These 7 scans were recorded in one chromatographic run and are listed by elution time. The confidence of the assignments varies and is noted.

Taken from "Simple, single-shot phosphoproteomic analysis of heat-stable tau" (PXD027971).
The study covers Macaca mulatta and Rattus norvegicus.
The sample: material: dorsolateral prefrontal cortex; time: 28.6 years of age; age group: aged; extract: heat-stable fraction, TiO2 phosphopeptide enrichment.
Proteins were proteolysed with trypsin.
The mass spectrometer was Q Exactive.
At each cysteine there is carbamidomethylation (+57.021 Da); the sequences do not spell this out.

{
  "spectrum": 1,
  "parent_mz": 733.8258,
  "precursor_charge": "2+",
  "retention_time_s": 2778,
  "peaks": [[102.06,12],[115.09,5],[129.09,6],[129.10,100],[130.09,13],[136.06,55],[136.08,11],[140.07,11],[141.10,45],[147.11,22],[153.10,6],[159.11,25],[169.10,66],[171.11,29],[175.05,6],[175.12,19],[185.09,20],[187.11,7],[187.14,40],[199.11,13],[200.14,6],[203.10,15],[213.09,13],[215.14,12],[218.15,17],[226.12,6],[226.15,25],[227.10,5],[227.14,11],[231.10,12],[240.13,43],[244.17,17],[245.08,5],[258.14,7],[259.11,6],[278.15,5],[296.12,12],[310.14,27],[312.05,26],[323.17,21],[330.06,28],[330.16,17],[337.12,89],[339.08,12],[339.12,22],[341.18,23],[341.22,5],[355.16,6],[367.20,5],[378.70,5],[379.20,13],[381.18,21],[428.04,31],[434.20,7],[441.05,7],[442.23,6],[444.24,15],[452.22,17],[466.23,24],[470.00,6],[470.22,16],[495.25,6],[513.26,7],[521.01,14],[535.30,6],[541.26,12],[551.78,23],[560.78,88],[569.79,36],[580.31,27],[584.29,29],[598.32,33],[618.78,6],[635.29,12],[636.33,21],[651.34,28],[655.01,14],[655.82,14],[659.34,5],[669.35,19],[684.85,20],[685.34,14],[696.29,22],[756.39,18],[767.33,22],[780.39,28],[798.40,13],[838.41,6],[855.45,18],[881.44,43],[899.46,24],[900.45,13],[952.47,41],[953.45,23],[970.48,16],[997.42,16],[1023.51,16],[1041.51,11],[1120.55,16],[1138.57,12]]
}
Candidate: ETPAATEAPSS[Phospho]TPK
How sure: 35%
Not ruled out: ETPAATEAPSST[Phospho]PK, 35%; ETPAATEAPS[Phospho]STPK, 30%
Too few site-determining ions to place the modification firmly.
Peak identities for the first candidate: 129.10 -> y1-H2O, 240.13 -> internal PAA, 569.79 -> y12-H3PO4²⁺, 598.32 -> y6-H3PO4, 310.14 -> b3-H2O, 226.15 -> y2-H2O, 341.18 -> internal TPAA, 696.29 -> y6, 767.33 -> y7, 147.11 -> y1, 381.18 -> b4-H2O, 669.35 -> y7-H3PO4, 244.17 -> y2, 452.22 -> b5-H2O, 997.42 -> y9, 470.22 -> b5, 970.48 -> y10-H3PO4, 203.10 -> a2, 130.09 -> y1-NH3, 213.09 -> b2-H2O, 798.40 -> y8-H3PO4, 541.26 -> internal PAATEA, 231.10 -> b2, 102.06 -> a1, 1138.57 -> y12-H3PO4, 227.14 -> y2-NH3, 1041.51 -> y11-H3PO4, 618.78 -> y12²⁺, 442.23 -> a5

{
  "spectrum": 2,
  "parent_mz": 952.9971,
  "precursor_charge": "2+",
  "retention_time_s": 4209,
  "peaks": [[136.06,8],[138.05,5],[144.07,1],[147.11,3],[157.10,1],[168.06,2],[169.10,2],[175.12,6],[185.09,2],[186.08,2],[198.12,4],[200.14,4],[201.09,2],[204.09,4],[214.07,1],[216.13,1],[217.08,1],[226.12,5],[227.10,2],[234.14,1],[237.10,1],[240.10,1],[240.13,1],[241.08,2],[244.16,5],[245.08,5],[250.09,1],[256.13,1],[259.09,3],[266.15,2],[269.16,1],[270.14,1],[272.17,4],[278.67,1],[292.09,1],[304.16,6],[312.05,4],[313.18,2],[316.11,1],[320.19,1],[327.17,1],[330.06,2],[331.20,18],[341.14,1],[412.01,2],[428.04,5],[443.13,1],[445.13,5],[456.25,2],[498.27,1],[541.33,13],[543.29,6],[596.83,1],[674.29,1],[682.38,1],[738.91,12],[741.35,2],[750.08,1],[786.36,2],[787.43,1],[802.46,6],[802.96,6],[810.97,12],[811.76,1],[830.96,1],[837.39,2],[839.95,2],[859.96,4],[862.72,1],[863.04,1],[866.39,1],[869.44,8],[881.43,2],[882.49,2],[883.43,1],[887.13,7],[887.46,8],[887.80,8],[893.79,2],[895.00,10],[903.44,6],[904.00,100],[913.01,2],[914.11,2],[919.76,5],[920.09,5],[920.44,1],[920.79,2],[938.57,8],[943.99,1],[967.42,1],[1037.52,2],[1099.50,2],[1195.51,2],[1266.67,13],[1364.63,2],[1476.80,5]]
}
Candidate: ADSRES[Phospho]LKPATKPLPSK
How sure: 60%
Not ruled out: ADS[Phospho]RESLKPATKPLPSK, 40%
Too few site-determining ions to place the modification firmly.
Peak identities for the first candidate: 904.00 -> precursor-H3PO4²⁺, 331.20 -> y3, 1266.67 -> b12-H3PO4, 541.33 -> y5, 810.97 -> y15-H3PO4²⁺, 738.91 -> b14-H3PO4²⁺, 938.57 -> y9, 869.44 -> b8-H3PO4, 1476.80 -> b14-H3PO4, 859.96 -> y15²⁺, 147.11 -> y1, 169.10 -> internal PA, 185.09 -> internal PS, 741.35 -> b7-H3PO4, 313.18 -> y3-H2O, 1364.63 -> b12, 1037.52 -> b10-H3PO4, 943.99 -> precursor-H2O²⁺, 234.14 -> y2, 787.43 -> b15-H3PO4²⁺, 967.42 -> b8, 830.96 -> b16-H3PO4²⁺, 216.13 -> y2-H2O, 157.10 -> internal PS-CO, 682.38 -> b13-H3PO4²⁺, 270.14 -> internal PAT

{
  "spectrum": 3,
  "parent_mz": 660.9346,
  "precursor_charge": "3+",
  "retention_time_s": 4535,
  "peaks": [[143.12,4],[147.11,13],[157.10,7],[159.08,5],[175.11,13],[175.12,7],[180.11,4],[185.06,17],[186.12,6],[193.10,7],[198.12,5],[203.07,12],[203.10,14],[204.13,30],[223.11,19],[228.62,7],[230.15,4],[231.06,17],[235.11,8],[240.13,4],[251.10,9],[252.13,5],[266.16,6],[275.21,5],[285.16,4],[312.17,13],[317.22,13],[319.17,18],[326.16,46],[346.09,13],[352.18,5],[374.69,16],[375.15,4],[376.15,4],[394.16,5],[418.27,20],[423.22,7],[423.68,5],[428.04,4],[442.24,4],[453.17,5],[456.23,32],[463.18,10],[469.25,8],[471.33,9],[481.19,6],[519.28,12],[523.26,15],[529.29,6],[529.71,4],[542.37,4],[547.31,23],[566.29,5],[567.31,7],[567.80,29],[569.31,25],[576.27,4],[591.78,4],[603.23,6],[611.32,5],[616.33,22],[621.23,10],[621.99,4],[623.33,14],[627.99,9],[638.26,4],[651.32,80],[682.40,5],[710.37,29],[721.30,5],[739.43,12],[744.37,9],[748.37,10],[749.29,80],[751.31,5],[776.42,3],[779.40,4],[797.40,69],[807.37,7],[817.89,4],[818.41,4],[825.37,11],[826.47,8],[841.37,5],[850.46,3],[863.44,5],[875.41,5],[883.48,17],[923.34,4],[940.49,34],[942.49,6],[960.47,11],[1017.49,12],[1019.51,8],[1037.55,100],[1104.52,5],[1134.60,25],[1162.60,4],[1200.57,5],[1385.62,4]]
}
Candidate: TTKS[Phospho]PS[Phospho]DSGYSYETIGK
How sure: 75%
Not ruled out: TTKS[Phospho]PSDS[Phospho]GYSYETIGK, 15%
Too few site-determining ions to place the modification firmly.
Peak identities for the first candidate: 797.40 -> y7, 204.13 -> y2, 710.37 -> y6, 547.31 -> y5, 418.27 -> y4, 203.10 -> b2, 147.11 -> y1, 175.11 -> a2, 317.22 -> y3, 1017.49 -> y9, 960.47 -> y8, 157.10 -> b3-H2O²⁺, 186.12 -> y2-H2O, 529.29 -> y5-H2O, 481.19 -> internal SYET, 394.16 -> internal YET, 1104.52 -> y10, 779.40 -> y7-H2O, 1385.62 -> y13-H3PO4, 376.15 -> internal YET-H2O

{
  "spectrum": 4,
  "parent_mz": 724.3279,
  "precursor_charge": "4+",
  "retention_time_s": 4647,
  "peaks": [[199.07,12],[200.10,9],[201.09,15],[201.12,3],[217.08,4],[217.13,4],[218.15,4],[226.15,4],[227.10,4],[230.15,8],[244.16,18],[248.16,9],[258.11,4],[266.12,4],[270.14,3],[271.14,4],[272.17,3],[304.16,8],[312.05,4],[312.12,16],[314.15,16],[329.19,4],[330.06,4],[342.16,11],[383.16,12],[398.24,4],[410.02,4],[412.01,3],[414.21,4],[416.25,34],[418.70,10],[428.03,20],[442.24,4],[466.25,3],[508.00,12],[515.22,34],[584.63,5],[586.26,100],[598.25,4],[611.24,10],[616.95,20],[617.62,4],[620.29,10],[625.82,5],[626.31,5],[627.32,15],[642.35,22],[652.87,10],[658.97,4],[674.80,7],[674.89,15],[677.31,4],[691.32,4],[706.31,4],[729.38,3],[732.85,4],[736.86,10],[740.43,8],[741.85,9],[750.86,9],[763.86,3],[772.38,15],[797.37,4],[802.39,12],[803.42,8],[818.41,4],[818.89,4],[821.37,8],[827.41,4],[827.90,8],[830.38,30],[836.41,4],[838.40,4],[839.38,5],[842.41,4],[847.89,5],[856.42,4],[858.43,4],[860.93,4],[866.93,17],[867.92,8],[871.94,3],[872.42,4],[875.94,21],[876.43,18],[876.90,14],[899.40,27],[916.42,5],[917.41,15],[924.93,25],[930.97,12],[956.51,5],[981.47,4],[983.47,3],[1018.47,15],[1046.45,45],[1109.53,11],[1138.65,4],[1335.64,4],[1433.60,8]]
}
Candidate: RGEGDAPFSEPGTTNTQRPSS[Phospho]PEPATK
How sure: 35%
Not ruled out: RGEGDAPFSEPGTTNTQRPS[Phospho]SPEPATK, 25%; RGEGDAPFSEPGTT[Phospho]NTQRPSSPEPATK, 15%; RGEGDAPFSEPGTTNT[Phospho]QRPSSPEPATK, 10%
Too few site-determining ions to place the modification firmly.
Peak identities for the first candidate: 586.26 -> b6, 1046.45 -> b10, 416.25 -> y4, 515.22 -> b5, 830.38 -> b8, 899.40 -> b9-H2O, 924.93 -> y17²⁺, 642.35 -> y6, 875.94 -> y17-H3PO4²⁺, 616.95 -> y17³⁺, 917.41 -> b9, 802.39 -> a8, 199.07 -> internal SE-H2O, 342.16 -> b7²⁺, 248.16 -> y2, 230.15 -> y2-H2O, 839.38 -> y15-NH3²⁺, 916.42 -> y17-NH3²⁺, 847.89 -> y15²⁺, 827.41 -> y16-H3PO4²⁺, 398.24 -> y4-H2O, 797.37 -> y14²⁺, 227.10 -> internal EP, 217.08 -> internal SE, 270.14 -> internal PAT

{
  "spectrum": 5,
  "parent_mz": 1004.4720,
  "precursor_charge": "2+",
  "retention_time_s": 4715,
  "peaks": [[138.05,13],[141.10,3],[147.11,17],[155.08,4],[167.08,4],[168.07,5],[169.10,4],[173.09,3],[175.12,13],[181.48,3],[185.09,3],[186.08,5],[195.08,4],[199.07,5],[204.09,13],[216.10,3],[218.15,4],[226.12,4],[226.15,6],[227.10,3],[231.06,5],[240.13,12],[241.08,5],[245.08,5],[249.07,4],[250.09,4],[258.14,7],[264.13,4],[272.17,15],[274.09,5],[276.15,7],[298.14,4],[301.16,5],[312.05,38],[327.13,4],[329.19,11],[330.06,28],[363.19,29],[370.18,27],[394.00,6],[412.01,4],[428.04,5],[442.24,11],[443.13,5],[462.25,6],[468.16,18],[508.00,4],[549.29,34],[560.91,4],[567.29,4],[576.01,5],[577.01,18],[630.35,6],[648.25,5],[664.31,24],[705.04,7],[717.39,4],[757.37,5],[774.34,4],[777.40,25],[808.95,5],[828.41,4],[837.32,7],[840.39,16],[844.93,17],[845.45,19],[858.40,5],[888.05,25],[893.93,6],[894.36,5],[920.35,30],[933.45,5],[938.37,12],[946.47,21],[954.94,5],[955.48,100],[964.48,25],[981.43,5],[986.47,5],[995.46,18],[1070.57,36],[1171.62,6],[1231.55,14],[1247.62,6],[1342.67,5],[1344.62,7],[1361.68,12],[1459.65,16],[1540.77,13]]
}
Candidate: SGRS[Phospho]PTGNTPPVIDSVSEK
How sure: 99%
Monoisotopic mass: 2006.9310 Da; Cleavages seen: 12 of 18; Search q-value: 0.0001; Residues whose order the peaks leave open: S1-R3, P5-T6, G7-N8, P10-V12
Peak identities: 955.48 -> precursor-H3PO4²⁺, 1070.57 -> y10, 549.29 -> y5, 920.35 -> b9-H2O, 363.19 -> y3, 370.18 -> b4-H3PO4, 777.40 -> y7, 664.31 -> y6, 995.46 -> precursor-H2O²⁺, 468.16 -> b4, 147.11 -> y1, 840.39 -> b9-H3PO4, 1459.65 -> b14, 1231.55 -> b12, 1540.77 -> y15, 938.37 -> b9, 1361.68 -> b14-H3PO4, 837.32 -> b8, 258.14 -> y2-H2O, 276.15 -> y2, 1344.62 -> b13, 462.25 -> y4, 1171.62 -> y11, 648.25 -> b6-H2O, 1342.67 -> y13, 301.16 -> b3, 567.29 -> b12-H3PO4²⁺, 216.10 -> internal NT

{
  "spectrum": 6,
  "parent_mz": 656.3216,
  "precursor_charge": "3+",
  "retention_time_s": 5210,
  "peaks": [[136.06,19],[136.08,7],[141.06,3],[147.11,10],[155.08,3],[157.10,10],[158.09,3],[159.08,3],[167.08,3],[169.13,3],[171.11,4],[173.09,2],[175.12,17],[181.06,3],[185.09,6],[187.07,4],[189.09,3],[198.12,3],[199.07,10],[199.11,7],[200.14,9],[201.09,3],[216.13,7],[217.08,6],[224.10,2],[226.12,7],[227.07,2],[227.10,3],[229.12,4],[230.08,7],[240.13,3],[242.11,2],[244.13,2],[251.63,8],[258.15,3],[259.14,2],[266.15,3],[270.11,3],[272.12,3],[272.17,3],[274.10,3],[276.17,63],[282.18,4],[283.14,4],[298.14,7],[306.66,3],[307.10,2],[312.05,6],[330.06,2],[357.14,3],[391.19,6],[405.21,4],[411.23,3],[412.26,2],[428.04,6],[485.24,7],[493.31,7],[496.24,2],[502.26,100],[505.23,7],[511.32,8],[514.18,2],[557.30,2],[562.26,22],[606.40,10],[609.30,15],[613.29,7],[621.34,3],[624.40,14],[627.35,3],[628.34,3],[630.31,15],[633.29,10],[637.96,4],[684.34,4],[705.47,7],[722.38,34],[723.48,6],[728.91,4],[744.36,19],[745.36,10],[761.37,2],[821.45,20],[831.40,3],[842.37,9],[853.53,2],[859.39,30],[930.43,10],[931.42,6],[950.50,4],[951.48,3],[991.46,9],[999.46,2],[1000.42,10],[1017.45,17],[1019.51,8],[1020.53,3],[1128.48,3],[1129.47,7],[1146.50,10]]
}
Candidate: KTS[Phospho]LVIVESADNQPETR
How sure: 55%
Not ruled out: KT[Phospho]SLVIVESADNQPETR, 45%
Too few site-determining ions to place the modification firmly.
Peak identities for the first candidate: 502.26 -> y4, 276.17 -> y2, 722.38 -> b6, 859.39 -> y7, 821.45 -> b7, 744.36 -> y6, 1017.45 -> y9, 175.12 -> y1, 630.31 -> y5, 609.30 -> b5, 624.40 -> b6-H3PO4, 930.43 -> y8, 1146.50 -> y10, 199.07 -> internal ES-H2O, 1000.42 -> y9-NH3, 842.37 -> y7-NH3, 511.32 -> b5-H3PO4, 1019.51 -> b9-H2O, 251.63 -> y4²⁺, 613.29 -> y5-NH3, 230.08 -> internal DN, 226.12 -> internal QP, 1129.47 -> y10-NH3, 485.24 -> y4-NH3, 199.11 -> internal PE-CO, 723.48 -> b7-H3PO4, 217.08 -> internal ES, 405.21 -> y3, 187.07 -> internal AD, 229.12 -> internal VE, 950.50 -> b8, 159.08 -> internal SA, 227.10 -> internal PE, 198.12 -> internal QP-CO, 1128.48 -> y10-H2O, 158.09 -> y1-NH3, 274.10 -> internal SAD, 411.23 -> b7²⁺, 189.09 -> internal ES-CO, 306.66 -> y5-H2O²⁺, 141.06 -> internal SA-H2O, 259.14 -> y2-NH3, 999.46 -> y9-H2O, 412.26 -> b4-H3PO4

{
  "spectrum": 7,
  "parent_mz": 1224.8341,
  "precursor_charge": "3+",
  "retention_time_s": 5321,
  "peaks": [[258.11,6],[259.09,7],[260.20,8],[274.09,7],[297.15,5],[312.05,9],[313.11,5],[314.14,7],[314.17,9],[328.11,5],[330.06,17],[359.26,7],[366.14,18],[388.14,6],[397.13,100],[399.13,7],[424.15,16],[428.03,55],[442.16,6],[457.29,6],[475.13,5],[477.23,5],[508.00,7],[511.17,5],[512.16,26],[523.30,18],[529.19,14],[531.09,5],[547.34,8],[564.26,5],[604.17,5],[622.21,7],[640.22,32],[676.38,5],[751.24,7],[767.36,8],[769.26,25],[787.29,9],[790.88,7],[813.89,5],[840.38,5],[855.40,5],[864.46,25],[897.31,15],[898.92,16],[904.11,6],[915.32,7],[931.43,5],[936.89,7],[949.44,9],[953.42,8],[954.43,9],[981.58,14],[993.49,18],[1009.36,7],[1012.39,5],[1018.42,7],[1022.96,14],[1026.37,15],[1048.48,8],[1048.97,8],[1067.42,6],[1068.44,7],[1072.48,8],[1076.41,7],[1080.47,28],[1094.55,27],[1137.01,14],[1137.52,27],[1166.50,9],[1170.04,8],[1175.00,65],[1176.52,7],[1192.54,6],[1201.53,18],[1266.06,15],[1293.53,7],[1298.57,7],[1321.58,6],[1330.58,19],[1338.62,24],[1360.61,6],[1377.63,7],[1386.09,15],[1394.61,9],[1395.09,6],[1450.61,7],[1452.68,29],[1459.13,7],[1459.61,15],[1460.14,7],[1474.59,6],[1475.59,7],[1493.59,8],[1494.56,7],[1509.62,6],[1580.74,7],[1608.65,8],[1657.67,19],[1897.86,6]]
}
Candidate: ESES[Phospho]DQEQEEEIDM[Oxidation]TSEKNDETESTETSVLK
How sure: 50%
Not ruled out: ES[Phospho]ESDQEQEEEIDM[Oxidation]TSEKNDETESTETSVLK, 35%
Too few site-determining ions to place the modification firmly.
Organism: Macaca mulatta
Peak identities for the first candidate: 1452.68 -> y13, 1080.47 -> y19²⁺, 1094.55 -> y10, 1137.52 -> y20²⁺ M+1, 864.46 -> y8, 1338.62 -> y12, 1330.58 -> y23²⁺, 993.49 -> y9, 1201.53 -> y21²⁺, 898.92 -> y16²⁺, 1266.06 -> y22²⁺, 1386.09 -> y24-NH3²⁺, 1022.96 -> y18²⁺, 1137.01 -> y20²⁺, 949.44 -> y17²⁺, 1394.61 -> y24²⁺, 1048.48 -> y19-CH4SO²⁺, 260.20 -> y2, 547.34 -> y5, 359.26 -> y3, 790.88 -> y14²⁺, 1298.57 -> y23-CH4SO²⁺, 1580.74 -> y14, 1459.13 -> y25²⁺, 1450.61 -> y25-NH3²⁺, 915.32 -> b8-H3PO4, 1897.86 -> y17, 1321.58 -> y12-NH3, 1192.54 -> y21-H2O²⁺, 388.14 -> internal EEE, 855.40 -> y15²⁺, 328.11 -> b3-H2O, 676.38 -> y6